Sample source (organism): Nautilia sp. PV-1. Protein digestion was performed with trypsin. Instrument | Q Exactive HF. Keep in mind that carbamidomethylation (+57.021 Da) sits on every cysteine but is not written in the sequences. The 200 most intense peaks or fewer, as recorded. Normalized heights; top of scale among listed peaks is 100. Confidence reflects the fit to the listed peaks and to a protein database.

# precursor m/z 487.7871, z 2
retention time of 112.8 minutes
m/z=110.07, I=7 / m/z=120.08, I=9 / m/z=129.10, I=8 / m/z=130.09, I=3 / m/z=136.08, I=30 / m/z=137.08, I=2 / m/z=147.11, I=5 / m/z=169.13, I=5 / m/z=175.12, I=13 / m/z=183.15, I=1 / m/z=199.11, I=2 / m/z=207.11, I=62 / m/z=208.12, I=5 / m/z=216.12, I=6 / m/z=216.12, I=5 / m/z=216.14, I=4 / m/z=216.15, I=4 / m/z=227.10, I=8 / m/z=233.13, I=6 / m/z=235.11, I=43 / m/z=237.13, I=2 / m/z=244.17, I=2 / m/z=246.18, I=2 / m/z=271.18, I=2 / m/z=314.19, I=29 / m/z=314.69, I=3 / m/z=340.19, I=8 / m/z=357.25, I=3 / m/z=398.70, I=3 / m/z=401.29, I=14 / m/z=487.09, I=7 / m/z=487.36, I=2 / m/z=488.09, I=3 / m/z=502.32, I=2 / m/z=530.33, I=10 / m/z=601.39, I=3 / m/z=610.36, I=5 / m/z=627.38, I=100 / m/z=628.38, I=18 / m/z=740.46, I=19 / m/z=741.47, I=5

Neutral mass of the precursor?
By the relation M = (m/z − 1.00728) × 2, M is 973.560 Da.

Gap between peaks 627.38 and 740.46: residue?
The match is leucine or isoleucine (L/I): gap 113.08, residue mass 113.08.

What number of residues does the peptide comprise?
Residues: 8.

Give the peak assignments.
immonium Y 136.08
immonium Y M+1 137.08
y1 175.12
int(PE-CO) 199.11
a2 207.11
a2 M+1 208.12
int(PE) 227.10
b2 235.11
y2-NH3 271.18
y5 2+ 314.19
y5 2+ M+1 314.69
int(LPE) 340.19
y3 401.29
y4 530.33
y5-NH3 610.36
y5 627.38
y5 M+1 628.38
y6 740.46
y6 M+1 741.47

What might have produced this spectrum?
AYLPEIIR
Confidence: firm

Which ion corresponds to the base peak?
What appears at m/z 627.38 is y5, namely the last 5 residues (PEIIR), charge 1+.

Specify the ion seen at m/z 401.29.
The peak at m/z 401.29 is y3: the last 3 residues (IIR), charge 1+.